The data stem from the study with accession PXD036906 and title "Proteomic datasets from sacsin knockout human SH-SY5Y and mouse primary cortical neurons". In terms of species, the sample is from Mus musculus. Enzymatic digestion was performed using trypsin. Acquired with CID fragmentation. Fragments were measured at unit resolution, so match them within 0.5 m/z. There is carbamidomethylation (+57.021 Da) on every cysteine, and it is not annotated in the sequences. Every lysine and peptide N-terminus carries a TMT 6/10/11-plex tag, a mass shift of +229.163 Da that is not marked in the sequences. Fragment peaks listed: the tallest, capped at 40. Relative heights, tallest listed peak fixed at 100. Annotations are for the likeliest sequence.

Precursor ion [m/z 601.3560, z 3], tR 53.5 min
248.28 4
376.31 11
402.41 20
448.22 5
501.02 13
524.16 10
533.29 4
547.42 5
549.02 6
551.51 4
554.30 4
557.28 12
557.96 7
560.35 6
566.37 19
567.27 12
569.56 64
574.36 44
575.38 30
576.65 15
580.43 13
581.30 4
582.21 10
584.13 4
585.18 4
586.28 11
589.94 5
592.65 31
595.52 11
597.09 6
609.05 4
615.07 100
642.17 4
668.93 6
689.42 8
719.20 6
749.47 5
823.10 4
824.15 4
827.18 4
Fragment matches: 376.31 y1, 574.36 y3, 689.42 y4, 501.02 b9^2+, 615.07 b11^2+, 557.28 b10^2+ or y3-NH3, 595.52 precursor-H2O^3+
Suggested sequence: GR[+14.0157]GSLASGALDPTK (less likely)